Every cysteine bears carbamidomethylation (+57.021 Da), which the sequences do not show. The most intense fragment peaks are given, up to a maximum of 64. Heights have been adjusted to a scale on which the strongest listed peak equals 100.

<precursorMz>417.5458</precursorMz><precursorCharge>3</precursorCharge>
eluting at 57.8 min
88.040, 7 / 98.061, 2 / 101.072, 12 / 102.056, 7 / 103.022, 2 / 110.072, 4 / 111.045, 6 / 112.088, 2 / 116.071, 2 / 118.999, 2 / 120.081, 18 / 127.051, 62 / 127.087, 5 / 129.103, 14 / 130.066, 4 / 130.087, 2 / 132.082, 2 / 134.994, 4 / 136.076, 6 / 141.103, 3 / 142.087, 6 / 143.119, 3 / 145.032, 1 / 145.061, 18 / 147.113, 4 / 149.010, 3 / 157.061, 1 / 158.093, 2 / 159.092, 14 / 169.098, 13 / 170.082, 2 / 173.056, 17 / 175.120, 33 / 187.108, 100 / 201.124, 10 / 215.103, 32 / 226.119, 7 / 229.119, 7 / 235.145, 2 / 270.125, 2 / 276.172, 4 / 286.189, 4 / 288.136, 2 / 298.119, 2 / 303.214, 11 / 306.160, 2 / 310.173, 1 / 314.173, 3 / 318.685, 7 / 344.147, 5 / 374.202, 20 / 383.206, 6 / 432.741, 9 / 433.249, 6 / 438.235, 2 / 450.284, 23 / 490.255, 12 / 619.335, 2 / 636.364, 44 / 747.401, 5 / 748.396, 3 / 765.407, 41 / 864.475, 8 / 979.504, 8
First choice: GDVDVEWFKR (99%)
Modified residues: none | Chemical formula: C57H83N15O17 | Calculated mass: 1249.6091 Da | Precursor error: +5.1 ppm | Matched intensity: 71% | Backbone bonds with an ion: 8 of 9 | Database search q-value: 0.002 | Observed mass: 1249.616 Da
Explained peaks:
88.040, 7 = immonium D / 98.061, 2 = none / 101.072, 12 = none / 102.056, 7 = immonium E / 103.022, 2 = none / 110.072, 4 = none / 111.045, 6 = none / 112.088, 2 = immonium R-NH3 / 116.071, 2 = none / 118.999, 2 = none / 120.081, 18 = immonium F / 127.051, 62 = none / 127.087, 5 = none / 129.103, 14 = none / 130.066, 4 = none / 130.087, 2 = none / 132.082, 2 = none / 134.994, 4 = none / 136.076, 6 = none / 141.103, 3 = none / 142.087, 6 = none / 143.119, 3 = none / 145.032, 1 = none / 145.061, 18 = a2 / 147.113, 4 = none / 149.010, 3 = none / 157.061, 1 = none / 158.093, 2 = y1-NH3 / 159.092, 14 = immonium W / 169.098, 13 = none / 170.082, 2 = none / 173.056, 17 = b2 / 175.120, 33 = y1 / 187.108, 100 = int DV-CO / 201.124, 10 = int VE-CO / 215.103, 32 = int DV / 226.119, 7 = none / 229.119, 7 = int VE / 235.145, 2 = none / 270.125, 2 = none / 276.172, 4 = int FK / 286.189, 4 = y2-NH3 / 288.136, 2 = none / 298.119, 2 = none / 303.214, 11 = y2 / 306.160, 2 = none / 310.173, 1 = y4-NH3++ / 314.173, 3 = int VDV / 318.685, 7 = y4++ / 344.147, 5 = int DVE / 374.202, 20 = y5-H2O++ / 383.206, 6 = y5++ / 432.741, 9 = y6++ / 433.249, 6 = none / 438.235, 2 = none / 450.284, 23 = y3 / 490.255, 12 = y7++ / 619.335, 2 = y4-NH3 / 636.364, 44 = y4 / 747.401, 5 = y5-H2O / 748.396, 3 = none / 765.407, 41 = y5 / 864.475, 8 = y6 / 979.504, 8 = y7

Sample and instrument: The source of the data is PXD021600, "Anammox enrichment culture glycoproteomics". Species in the dataset: Candidatus Kuenenia stuttgartensis and Candidatus Brocadia sapporoensis. Recorded for this sample: material: enrichment culture biomass. The proteins were cleaved with trypsin. Data were collected with HCD fragmentation on Q Exactive.